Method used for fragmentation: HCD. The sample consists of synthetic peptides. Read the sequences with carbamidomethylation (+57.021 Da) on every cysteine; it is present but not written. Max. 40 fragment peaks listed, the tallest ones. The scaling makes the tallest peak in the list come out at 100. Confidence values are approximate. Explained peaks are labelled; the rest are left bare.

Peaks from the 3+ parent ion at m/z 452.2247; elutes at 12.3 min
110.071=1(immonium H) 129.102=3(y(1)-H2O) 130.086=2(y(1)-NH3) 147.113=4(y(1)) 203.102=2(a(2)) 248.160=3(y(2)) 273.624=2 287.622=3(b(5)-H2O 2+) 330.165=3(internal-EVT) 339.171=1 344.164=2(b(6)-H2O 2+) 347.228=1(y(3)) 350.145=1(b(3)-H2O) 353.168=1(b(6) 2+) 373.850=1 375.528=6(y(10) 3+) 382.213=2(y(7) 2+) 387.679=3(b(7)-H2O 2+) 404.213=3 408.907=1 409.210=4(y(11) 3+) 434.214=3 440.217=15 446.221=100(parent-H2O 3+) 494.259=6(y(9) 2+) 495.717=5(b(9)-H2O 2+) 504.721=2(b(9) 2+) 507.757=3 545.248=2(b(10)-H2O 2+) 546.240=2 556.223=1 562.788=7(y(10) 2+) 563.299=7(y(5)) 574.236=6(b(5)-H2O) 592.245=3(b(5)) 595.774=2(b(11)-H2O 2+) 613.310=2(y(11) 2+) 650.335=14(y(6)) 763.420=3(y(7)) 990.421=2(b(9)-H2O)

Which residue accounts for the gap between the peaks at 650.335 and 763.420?
The peaks are 113.085 apart, matching leucine or isoleucine (L/I) with residue mass 113.084.

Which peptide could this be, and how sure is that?
ETHSHLSSEVTK
Confidence: 99%